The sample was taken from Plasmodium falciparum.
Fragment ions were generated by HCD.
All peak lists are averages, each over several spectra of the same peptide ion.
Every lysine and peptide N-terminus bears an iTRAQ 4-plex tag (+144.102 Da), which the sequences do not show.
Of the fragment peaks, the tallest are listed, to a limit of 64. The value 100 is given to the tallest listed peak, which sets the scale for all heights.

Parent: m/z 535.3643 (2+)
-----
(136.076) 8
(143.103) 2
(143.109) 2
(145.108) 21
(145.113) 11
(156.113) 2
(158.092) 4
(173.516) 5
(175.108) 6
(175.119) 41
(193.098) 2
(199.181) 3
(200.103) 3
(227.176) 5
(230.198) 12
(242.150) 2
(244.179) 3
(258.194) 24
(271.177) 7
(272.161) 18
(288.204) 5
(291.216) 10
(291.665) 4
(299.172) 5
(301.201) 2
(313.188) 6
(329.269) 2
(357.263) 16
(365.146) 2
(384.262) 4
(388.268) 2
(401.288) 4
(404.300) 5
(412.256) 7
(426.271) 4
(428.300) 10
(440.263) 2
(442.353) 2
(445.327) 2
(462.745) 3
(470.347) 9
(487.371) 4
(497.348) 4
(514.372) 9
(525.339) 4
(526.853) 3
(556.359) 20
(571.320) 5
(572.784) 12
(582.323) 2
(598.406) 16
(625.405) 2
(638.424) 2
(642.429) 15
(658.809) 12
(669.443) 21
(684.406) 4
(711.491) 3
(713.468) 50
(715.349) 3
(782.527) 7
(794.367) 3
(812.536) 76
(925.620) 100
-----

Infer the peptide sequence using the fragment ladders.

Precursor m/z 535.3643 at 2+ works out to 1068.714 Da neutral mass.

y series, C-terminal end first, starting from the mass of water plus a proton (19.018):
y1 175.119: +156.101 = R
y2 288.204: +113.085 = L/I
y3 401.288: +113.084 = L/I
y4 514.372: +113.084 = L/I
y5 642.429: +128.057 = Q
y6 713.468: +71.039 = A
y7 812.536: +99.068 = V
Last y ion to MH+: 257.19 = L/I with the terminal +144.10

The b-ion series, read from the N-terminus, with a start of 1.007 (one proton):
b1 258.194: +257.187 = L/I with the terminal +144.10
b2 357.263: +99.069 = V
b3 428.300: +71.037 = A
b4 556.359: +128.059 = Q
b5 669.443: +113.084 = L/I
b6 782.527: +113.084 = L/I
Subtracting water and the last b ion from MH+: 269.18 = a gap that may be L/I + R (this step gives no order)

Peptide matched to the spectrum: LVAQLLIR, computed mass 1068.714 Da. Note that the steps do not separate L from I.

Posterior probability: 99%
Peak identities:
- intact tag, 145.108
- y1-NH3+, 158.092
- y1+, 175.119
- internal-LL-CO, 199.181
- internal-AQ, 200.103
- internal-LL, 227.176
- a1+, 230.198
- internal-QL, 242.150
- b1+, 258.194
- y2-NH3+, 271.177
- y2+, 288.204
- internal-VAQ, 299.172
- internal-AQL, 313.188
- a2+, 329.269
- b2+, 357.263
- y3-NH3+, 384.262
- y3+, 401.288
- internal-VAQL, 412.256
- internal-AQLL, 426.271
- b3+, 428.300
- y4-NH3+, 497.348
- y4+, 514.372
- precursor-NH3++, 526.853
- b4+, 556.359
- y5-NH3+, 625.405
- y5+, 642.429
- b5+, 669.443
- y6+, 713.468
- b6+, 782.527
- y7+, 812.536